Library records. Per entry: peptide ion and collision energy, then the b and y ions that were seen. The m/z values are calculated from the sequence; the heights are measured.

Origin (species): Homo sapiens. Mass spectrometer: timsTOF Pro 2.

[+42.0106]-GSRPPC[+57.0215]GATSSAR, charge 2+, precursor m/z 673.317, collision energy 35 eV
(1171.516 : 22) (b12)
(1013.447 : 18) (b10)
(1003.463 : 37) (y10)
(906.410 : 78) (y9)
(809.357 : 100) (y8)
(754.330 : 16) (b7)

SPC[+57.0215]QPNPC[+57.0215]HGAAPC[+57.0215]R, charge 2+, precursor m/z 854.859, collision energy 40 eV
(1277.515 : 37) (b12)
(1236.536 : 52) (y11)
(1135.441 : 36) (b10)
(1078.419 : 34) (b9)
(1025.440 : 21) (y9)
(941.360 : 78) (b8)
(768.357 : 6) (y7)
(684.277 : 59) (b6)
(631.298 : 100) (y6)
(570.234 : 20) (b5)
(503.239 : 57) (y4)
(473.181 : 74) (b4)
(432.202 : 63) (y3)

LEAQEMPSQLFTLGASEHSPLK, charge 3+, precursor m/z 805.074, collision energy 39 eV
(1286.674 : 27) (y12)
(1139.605 : 42) (y11)
(1127.540 : 72) (b10)
(1086.044 : 51) (y20(2+))
(1077.512 : 36) (b20(2+))
(1038.558 : 67) (y10)
(1014.456 : 47) (b9)
(986.496 : 53) (y18(2+))
(925.474 : 28) (y9)
(921.975 : 72) (y17(2+))
(868.452 : 100) (y8)
(856.454 : 49) (y16(2+))
(797.415 : 51) (y7)
(764.412 : 51) (y14(2+))
(702.313 : 50) (b6)
(700.383 : 58) (y13(2+))
(643.841 : 60) (y12(2+))
(581.341 : 50) (y5)
(571.272 : 24) (b5)
(463.241 : 55) (y9(2+))
(442.230 : 34) (b4)
(291.174 : 10) (y5(2+))
(243.134 : 58) (b2)

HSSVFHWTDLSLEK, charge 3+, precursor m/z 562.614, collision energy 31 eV
(1128.568 : 62) (y9)
(1097.480 : 38) (b9)
(991.509 : 68) (y8)
(881.405 : 31) (b7)
(805.430 : 84) (y7)
(731.372 : 81) (y12(2+))
(704.383 : 70) (y6)
(695.326 : 67) (b6)
(649.302 : 65) (b11(2+))
(605.786 : 66) (b10(2+))
(564.788 : 99) (y9(2+))
(558.267 : 75) (b5)
(549.244 : 100) (b9(2+))
(496.258 : 52) (y8(2+))
(476.271 : 72) (y4)
(411.199 : 80) (b4)
(389.239 : 13) (y3)

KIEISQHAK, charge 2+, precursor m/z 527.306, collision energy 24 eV
(925.510 : 37) (y8)
(907.500 : 38) (b8)
(836.462 : 54) (b7)
(812.426 : 58) (y7)
(699.404 : 28) (b6)
(683.383 : 65) (y6)
(570.299 : 54) (y5)
(371.229 : 100) (b3)